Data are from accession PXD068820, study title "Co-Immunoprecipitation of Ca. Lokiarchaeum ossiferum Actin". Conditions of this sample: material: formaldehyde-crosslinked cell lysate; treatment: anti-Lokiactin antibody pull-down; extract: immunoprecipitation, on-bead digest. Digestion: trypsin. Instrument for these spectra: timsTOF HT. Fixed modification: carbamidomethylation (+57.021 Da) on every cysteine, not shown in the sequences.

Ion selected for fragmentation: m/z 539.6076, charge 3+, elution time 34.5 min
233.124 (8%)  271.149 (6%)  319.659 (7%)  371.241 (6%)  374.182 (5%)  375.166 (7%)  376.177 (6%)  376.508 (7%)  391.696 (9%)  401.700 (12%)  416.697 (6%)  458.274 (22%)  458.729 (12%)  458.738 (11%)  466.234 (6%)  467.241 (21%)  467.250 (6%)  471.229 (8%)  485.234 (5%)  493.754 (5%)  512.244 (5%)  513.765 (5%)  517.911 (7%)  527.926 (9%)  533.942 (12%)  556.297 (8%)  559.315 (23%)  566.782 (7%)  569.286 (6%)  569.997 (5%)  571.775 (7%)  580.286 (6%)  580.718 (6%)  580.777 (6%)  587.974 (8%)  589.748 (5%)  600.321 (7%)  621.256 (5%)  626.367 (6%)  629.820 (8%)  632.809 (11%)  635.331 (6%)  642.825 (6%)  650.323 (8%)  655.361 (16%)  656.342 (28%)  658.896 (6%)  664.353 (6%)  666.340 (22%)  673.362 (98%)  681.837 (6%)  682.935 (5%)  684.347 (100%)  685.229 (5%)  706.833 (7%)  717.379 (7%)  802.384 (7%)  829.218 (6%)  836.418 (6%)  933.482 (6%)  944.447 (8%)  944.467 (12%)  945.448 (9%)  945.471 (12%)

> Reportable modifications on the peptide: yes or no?
Negative.

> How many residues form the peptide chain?
The peptide has 14 residues.

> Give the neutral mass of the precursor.
1615.801 Da, i.e. (m/z − 1.00728) × 3.

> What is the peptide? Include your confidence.
GLFHTQPYNTSVPR (99%)

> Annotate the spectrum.
y3 at 371.241, internal PYN at 375.166, y4 at 458.274, y8-NH3++ at 458.729, y8++ at 467.241, parent-NH3+++ at 533.942, b5 at 556.297, y5 at 559.315, b10-NH3++ at 571.775, b10++ at 580.286, y11++ at 650.323, y6-H2O at 655.361, y6-NH3 at 656.342, b6-H2O at 666.340, y6 at 673.362, b6 at 684.347, y7 at 836.418, y8 at 933.482, b8 at 944.467, b8 isotope at 945.471